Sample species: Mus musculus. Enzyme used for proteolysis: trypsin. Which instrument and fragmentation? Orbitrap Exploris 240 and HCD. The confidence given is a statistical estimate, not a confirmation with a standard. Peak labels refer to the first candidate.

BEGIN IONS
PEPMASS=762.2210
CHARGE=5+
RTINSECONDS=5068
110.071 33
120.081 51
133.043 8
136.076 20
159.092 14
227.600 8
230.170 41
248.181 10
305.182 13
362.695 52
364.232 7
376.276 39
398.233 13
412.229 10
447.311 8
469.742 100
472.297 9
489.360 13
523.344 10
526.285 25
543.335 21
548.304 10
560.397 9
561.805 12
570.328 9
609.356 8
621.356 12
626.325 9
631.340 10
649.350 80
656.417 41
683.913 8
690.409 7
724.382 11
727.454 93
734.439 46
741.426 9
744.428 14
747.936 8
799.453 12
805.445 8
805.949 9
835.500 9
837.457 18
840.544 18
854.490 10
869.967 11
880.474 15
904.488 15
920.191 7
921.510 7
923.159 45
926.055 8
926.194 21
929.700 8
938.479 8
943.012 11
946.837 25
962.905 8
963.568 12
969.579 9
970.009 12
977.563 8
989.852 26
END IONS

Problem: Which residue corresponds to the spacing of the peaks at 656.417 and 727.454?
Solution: Gap of 71.037 observed, consistent with residue mass 71.037 for alanine (A).

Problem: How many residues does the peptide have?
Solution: Residues: 26.

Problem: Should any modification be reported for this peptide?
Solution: Yes, the peptide bears a TMT 6/10/11-plex tag on the N-terminus, a TMT 6/10/11-plex tag on K14, a TMT 6/10/11-plex tag on K22 and a TMT 6/10/11-plex tag on K26.

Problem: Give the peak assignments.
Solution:
120.081  imm F
230.170  intact tag
376.276  y(1)
523.344  y(2)
543.335  b(3)
656.417  b(4)
727.454  b(5)
747.936  y(8) 2+
805.445  y(9) 2+
805.949  y(9) 2+ isotope
837.457  y(15) 3+
840.544  b(6)
869.967  y(10) 2+
880.474  y(16) 3+
923.159  y(18) 3+
946.837  y(19) 3+
969.579  b(7)
970.009  y(12) 2+
989.852  y(20) 3+

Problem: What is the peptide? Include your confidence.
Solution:
1. [TMT6plex]-ALELAIEAGAEDVK[TMT6plex]EAEDEEEK[TMT6plex]NLFK[TMT6plex], firm

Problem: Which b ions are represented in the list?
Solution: b3, b4, b5, b6 and b7.

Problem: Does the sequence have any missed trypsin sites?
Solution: 2 left uncut: after K14 and K22.

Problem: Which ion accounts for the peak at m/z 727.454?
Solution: Identity of m/z 727.454: b(5) - the first 5 residues (ALELA), charge 1+.